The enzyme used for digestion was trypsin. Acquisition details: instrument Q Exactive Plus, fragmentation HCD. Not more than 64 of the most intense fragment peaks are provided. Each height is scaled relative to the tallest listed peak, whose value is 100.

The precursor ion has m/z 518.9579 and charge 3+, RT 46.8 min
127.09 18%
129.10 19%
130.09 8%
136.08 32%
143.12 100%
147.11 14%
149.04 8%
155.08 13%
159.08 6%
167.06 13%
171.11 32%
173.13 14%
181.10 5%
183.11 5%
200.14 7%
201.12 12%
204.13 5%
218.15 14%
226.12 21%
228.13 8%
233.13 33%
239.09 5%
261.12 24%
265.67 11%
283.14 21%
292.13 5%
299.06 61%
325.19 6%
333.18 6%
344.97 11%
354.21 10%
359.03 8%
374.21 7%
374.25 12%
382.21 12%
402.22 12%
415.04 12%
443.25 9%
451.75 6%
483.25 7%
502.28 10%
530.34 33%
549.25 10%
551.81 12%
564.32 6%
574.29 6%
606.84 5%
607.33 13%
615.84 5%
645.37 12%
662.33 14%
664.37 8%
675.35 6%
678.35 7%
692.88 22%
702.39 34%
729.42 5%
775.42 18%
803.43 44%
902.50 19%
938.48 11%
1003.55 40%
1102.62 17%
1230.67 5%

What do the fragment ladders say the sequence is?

The 3+ precursor at m/z 518.9579 corresponds to a neutral mass of 1553.852 Da.

Reading from the C-terminal end, the y series starts at water plus a proton (19.018):
y1 147.11: +128.09 = K
y3 374.25: +227.14 = a gap that may be A + R, or L/I + N, or Q + V (this step gives no order)
y ion 530.34: +156.09 = a gap that may be R, or G + V (this step gives no order)
y ion 645.37: +115.03 = D
y ion 702.39: +57.02 = G
y ion 803.43: +101.04 = T
y ion 902.50: +99.07 = V
y ion 1003.55: +101.05 = T
y ion 1102.62: +99.07 = V
y ion 1230.67: +128.05 = Q
How far from the last y ion to MH+? 324.19 = a gap, not read here

b-ion series, N-terminus onward, starting at 1.007 (a proton):
b2 171.11: +170.10 = a gap that may be A + V, or G + L/I (this step gives no order)
b3 228.13: +57.02 = G
b4 325.19: +97.06 = P

Result: [170.10 Da]GPQVTVTGD[156.09 Da][227.14 Da]K, incomplete where a mass is shown.

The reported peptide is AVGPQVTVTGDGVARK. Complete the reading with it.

AV weighs 170.106, for the gap of 170.10.
GV weighs 156.090, for the gap of 156.09.
AR weighs 227.138, for the gap of 227.14.
Total: 1553.853 Da calculated, 1553.852 Da from the precursor.

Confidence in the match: 95%
Annotated peaks: 143.12 is a2, 803.43 is y8, 1003.55 is y10, 702.39 is y7, 530.34 is y5, 171.11 is b2, 692.88 is y14 2+, 283.14 is internal GPQ, 226.12 is internal PQ, 129.10 is y1-H2O, 902.50 is y9, 127.09 is internal GP-CO, 1102.62 is y11, 147.11 is y1, 173.13 is internal VT-CO, 607.33 is y12-NH3 2+, 155.08 is internal GP, 402.22 is y8 2+, 201.12 is internal VT, 551.81 is y11 2+, 645.37 is y6, 374.25 is y3, 382.21 is internal VGPQ, 265.67 is y5 2+, 502.28 is y10 2+, 443.25 is y13 3+, 664.37 is y13 2+, 130.09 is y1-NH3, 228.13 is b3, 200.14 is a3, 451.75 is y9 2+, 325.19 is b4, 159.08 is internal TG, 606.84 is y12-H2O 2+, 1230.67 is y12, 183.11 is internal VT-H2O, 615.84 is y12 2+